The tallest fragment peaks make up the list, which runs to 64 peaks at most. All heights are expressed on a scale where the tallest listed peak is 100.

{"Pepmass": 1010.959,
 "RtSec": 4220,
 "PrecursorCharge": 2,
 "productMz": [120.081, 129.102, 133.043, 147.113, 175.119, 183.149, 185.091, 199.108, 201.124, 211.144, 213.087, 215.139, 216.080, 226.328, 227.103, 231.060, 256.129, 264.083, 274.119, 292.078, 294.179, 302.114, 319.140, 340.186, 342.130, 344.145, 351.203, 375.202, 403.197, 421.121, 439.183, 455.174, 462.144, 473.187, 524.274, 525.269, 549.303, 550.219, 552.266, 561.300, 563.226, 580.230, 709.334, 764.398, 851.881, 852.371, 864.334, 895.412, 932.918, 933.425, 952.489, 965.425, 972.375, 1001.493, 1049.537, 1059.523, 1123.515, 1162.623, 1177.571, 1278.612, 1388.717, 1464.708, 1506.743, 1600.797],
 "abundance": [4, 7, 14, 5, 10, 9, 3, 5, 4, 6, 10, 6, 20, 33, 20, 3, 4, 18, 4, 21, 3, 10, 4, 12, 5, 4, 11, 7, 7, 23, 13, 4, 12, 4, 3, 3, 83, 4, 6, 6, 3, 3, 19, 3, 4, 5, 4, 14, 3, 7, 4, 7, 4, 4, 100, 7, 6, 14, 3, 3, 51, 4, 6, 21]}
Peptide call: C[+57.0215]MEPDPEIPSTFNSLQR (prob. 99%)
Bond coverage: 8 of 16
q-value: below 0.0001
Source protein: ADP-ribosylhydrolase ARH3 (Adprs, F7FP45)
Position in protein: 293-309
Order not fixed by the main ion series: C1-M2, P4-D5, P6-E7, S10-T11, F12-Q16
Fragment assignments: 1049.537 [y9] | 1388.717 [y12] | 421.121 [b3] | 292.078 [b2] | 1600.797 [y14] | 264.083 [a2] | 1162.623 [y10] | 133.043 [a1] | 439.183 [int EPDP] | 340.186 [int PEI] | 175.119 [y1] | 552.266 [int PDPEI] | 342.130 [int EPD] | 972.375 [b8] | 952.489 [y8] | 120.081 [immonium F] | 524.274 [int PEIPS] | 764.398 [y6] | 525.269 [y9(2+)]

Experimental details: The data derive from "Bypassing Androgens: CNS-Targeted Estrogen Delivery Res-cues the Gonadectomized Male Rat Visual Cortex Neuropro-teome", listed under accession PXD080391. The origin of the sample is Rattus norvegicus. Conditions of this sample: strain: Brown Norway; material: visual cortex; treatment: orchiectomy. The digest was prepared with trypsin. The mass spectrometer used for acquisition was Orbitrap Exploris 480.